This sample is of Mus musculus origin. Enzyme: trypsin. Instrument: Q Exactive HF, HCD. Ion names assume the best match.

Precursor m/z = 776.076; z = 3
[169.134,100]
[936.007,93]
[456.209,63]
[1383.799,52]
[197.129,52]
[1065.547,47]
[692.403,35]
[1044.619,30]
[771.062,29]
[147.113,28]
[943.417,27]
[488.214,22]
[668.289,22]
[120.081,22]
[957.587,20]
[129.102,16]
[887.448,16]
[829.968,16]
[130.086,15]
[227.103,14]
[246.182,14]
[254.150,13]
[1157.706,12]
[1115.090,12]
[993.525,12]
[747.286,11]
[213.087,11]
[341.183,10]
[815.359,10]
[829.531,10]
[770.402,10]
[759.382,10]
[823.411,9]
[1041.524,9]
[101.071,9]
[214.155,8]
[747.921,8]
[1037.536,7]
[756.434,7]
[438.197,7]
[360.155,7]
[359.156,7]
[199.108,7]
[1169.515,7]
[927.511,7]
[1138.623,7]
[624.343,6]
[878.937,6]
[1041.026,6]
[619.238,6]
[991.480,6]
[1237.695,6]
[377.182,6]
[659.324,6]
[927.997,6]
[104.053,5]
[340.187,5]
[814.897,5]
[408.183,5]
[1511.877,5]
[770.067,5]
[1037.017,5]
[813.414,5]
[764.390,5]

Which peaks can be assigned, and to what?
147.113 is y1 +K | 246.182 is y2 +V | 829.531 is y8 | 957.587 is y10 +GA | 1044.619 is y11 +S | 1157.706 is y12 +L | 1383.799 is y14 +PE | 692.403 is y14++ | 756.434 is y15++ +Q | 829.968 is y16++ +F | 936.007 is y18++ +PD | 993.525 is y19++ +D | 1065.547 is y21++ +GS | 1115.090 is y22++ +V | 197.129 is b2 +PV | 254.150 is b3 +G | 341.183 is b4 +S | 456.209 is b5 +D | 668.289 is b7 +PD | 815.359 is b8 +F | 943.417 is b9 +Q | 1169.515 is b11 +PE | 991.480 is b20++ | 1041.026 is b21++ +V | 129.102 is y1-H2O | 130.086 is y1-NH3 | 747.921 is y15-NH3++ | 438.197 is b5-H2O | 169.134 is a2 | 770.067 is precursor-H2O+++ | 770.402 is precursor-NH3+++ | 199.108 is internal PE-CO | 213.087 is internal DP | 227.103 is internal PE | 340.187 is internal PEL | 359.156 is internal VGSD | 360.155 is internal PDF | 488.214 is internal PDFQ | 101.071 is imm(Q) | 120.081 is imm(F) | 1041.524 is b21++ isotope

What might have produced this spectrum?
1. PVGSDPDFQPELSGAGSRLAVVK, 0.99

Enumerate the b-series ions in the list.
b2, b3, b4, b5, b7, b8, b9, b11, b20 and b21.